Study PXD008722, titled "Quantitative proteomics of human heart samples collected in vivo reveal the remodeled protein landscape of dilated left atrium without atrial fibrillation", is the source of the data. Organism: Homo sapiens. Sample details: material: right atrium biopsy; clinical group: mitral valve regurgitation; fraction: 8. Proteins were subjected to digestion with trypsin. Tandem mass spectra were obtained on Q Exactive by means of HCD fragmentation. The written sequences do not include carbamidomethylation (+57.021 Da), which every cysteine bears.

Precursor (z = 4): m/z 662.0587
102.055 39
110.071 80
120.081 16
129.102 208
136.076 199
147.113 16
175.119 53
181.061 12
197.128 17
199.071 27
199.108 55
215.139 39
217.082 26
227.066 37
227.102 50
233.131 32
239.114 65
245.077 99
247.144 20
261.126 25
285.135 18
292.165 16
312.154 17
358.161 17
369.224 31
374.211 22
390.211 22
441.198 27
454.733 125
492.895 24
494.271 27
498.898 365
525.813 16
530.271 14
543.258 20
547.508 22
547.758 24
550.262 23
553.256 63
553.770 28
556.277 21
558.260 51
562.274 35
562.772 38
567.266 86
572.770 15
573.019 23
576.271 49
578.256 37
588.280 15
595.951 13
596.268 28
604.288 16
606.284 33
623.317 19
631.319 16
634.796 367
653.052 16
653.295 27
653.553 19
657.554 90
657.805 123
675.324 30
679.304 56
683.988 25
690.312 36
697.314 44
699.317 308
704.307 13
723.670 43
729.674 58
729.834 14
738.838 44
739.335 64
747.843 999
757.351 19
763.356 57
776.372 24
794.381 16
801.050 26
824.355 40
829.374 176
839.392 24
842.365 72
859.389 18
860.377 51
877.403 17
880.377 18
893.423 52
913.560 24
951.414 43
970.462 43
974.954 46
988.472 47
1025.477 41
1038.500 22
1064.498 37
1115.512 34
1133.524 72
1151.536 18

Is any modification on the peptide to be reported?
No modifications to list.

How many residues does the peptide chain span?
22 residues.

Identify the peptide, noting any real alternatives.
EDITHTYKYPEGSSEEREAFTR, 99%

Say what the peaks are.
a1 102.055
H immonium 110.071
F immonium 120.081
Y immonium 136.076
y1 175.119
internal-IT-18 197.128
internal-PE-28 199.108
internal-IT 215.139
a2 217.082
b2-18 227.066
internal-PE 227.102
internal-TH 239.114
b2 245.077
internal-YK 292.165
b3 358.161
y6(2+) 390.211
b4-18 441.198
y7(2+) 454.733
y4 494.271
y13(3+) 498.898
internal-HTYK 530.271
y14(3+) 553.256
y9-18(2+) 553.770
internal-TYKY 556.277
y9(2+) 562.772
b9-18(2+) 567.266
y19(4+) 572.770
y19(4+) iso1 573.019
b9(2+) 576.271
b5-18 578.256
y15(3+) 595.951
b5 596.268
y10(2+) 606.284
y5 623.317
y11(2+) 634.796
parent-18(4+) 657.554
parent-17(4+) 657.805
b6-18 679.304
y17(3+) 683.988
y12-18(2+) 690.312
b6 697.314
y12(2+) 699.317
y18(3+) 729.674
y13-18(2+) 738.838
y13-17(2+) 739.335
y13(2+) 747.843
y19(3+) 763.356
y20(3+) 801.050
y14(2+) 829.374
y21(3+) 839.392
b7-18 842.365
b7 860.377
y15(2+) 893.423
b8-18 970.462
y16(2+) 974.954
b8 988.472
y17(2+) 1025.477
b9-18 1133.524
b9 1151.536